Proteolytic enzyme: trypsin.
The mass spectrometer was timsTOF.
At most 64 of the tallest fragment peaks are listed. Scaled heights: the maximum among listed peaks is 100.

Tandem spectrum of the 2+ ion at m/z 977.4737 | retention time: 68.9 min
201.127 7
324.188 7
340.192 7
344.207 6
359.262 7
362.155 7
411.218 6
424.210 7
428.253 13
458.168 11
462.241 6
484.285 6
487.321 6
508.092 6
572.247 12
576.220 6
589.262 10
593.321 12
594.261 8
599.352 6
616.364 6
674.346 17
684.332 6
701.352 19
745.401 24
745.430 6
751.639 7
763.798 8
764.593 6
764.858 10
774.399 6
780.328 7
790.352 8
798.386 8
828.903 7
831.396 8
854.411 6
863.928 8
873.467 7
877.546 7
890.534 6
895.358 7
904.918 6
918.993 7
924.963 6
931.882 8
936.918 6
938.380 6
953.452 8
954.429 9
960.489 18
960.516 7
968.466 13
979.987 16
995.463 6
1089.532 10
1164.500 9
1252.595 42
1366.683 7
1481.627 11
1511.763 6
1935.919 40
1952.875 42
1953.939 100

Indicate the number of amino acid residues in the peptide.
It has 16 residues.

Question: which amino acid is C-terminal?
That is lysine (K).

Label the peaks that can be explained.
y3 359.262
y4 487.321
y5 616.364
y6 745.401
y7 873.467
y8 960.489
y9 1089.532
y10 1252.595
b5 589.262
y11-H2O 2+ 674.346
y14-H2O 2+ 854.411
b3-H2O 324.188
b4-H2O 411.218
b6-H2O 684.332
p-H2O 2+ 968.466
p 1953.939

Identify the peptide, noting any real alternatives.
EVLSC[Carbamidomethyl]LYESQEEQLVK
Confidence in the match: 99%
Alternatives: n/a

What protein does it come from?
NACHT domain-containing protein (LOC100301263, G3N2C1), residues 479 to 494 (shared; other genes: 1).

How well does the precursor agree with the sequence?
Compared with the calculated m/z (977.4773), the error amounts to -3.7 ppm.

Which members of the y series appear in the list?
y3, y4, y5, y6, y7, y8, y9 and y10.

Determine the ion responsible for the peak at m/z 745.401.
The ion observed at m/z 745.401 is y6. It represents the last 6 residues (EEQLVK), charge 1+.